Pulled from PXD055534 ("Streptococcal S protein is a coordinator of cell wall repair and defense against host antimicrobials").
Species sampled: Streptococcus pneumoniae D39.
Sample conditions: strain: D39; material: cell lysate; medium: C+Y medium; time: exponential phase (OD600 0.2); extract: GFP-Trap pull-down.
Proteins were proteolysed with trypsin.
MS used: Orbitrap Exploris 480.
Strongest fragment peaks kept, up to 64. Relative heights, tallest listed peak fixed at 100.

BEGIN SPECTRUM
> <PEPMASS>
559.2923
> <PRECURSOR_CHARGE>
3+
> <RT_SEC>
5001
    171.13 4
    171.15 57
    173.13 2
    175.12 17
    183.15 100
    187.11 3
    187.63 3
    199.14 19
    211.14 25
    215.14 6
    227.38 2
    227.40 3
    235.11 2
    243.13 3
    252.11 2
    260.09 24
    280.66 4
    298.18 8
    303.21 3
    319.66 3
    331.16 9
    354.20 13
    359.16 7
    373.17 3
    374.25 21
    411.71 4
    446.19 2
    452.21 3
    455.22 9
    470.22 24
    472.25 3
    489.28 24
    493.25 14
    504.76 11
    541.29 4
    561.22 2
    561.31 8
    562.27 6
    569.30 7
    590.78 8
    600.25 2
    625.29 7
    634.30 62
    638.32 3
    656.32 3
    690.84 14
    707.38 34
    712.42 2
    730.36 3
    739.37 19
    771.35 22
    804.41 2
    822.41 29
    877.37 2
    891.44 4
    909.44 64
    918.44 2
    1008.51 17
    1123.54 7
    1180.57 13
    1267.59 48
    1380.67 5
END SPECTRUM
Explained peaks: y1 +R 175.12 | y2 +K 303.21 | y3 +A 374.25 | y3++ 187.63 | y4 +D 489.28 | y5++ +A 280.66 | y6 +F 707.38 | y6++ 354.20 | y7 +D 822.41 | y7++ 411.71 | y8 +S 909.44 | y8++ 455.22 | y9 +V 1008.51 | y9++ 504.76 | y10 +D 1123.54 | y10++ 562.27 | y11 +G 1180.57 | y11++ 590.78 | y12 +S 1267.59 | y12++ 634.30 | y13 +I 1380.67 | y13++ 690.84 | y14++ +P 739.37 | y14+++ 493.25 | b2 +VV 199.14 | y4-NH3 472.25 | y7-H2O 804.41 | y8-H2O 891.44 | y12-H2O++ 625.29 | y14-H2O++ 730.36 | a2 171.15 | PI-CO internal 183.15 | VS internal 187.11 | PI internal 211.14 | SGD internal 260.09 | PIS internal 298.18 | SGDV internal 359.16 | ISGD internal 373.17 | PISGD internal 470.22
Putative peptide: VVPISGDVSDFADAKR
Assignment confidence: 0.99
PTMs: none; Chemical formula: C73H118N20O25; Calculated mass: 1674.8577 Da; Explained intensity: 88%; Source protein: 3-oxoacyl-[acyl-carrier-protein] reductase (fabG, A0A0H2ZMC0); Residues: 55-70; Observed mass: 1674.855 Da